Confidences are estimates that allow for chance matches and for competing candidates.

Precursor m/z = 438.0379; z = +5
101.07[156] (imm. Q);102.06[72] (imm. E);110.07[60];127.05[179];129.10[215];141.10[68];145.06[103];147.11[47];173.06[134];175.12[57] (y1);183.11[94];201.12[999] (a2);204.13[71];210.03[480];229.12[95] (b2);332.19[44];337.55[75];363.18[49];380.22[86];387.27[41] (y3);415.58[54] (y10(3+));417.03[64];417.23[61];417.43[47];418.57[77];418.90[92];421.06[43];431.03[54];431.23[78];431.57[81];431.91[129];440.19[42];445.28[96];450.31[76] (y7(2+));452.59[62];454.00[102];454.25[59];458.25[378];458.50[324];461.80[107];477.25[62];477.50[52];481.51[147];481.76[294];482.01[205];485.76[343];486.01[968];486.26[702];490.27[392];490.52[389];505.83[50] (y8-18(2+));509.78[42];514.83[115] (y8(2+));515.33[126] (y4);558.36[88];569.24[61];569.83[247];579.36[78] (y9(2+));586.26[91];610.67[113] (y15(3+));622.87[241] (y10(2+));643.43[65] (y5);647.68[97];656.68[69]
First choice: DLQGRDEQSEEKKKQLVR (99%)
Precursor mass error: +3.7 ppm
Neutral mass: 2185.153 Da
Order not fixed by the main ion series: D1-L2, G4-Q8, L16-V17

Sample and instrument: Taxon: Homo sapiens. The sample: strain: HUVEC; material: endothelial cell lysate immunoprecipitate; treatment: VEGF; time: 60 min; method: nanoLC-MS/MS Q Exactive, label-free DDA. The digesting enzyme was trypsin. Fragmented by HCD.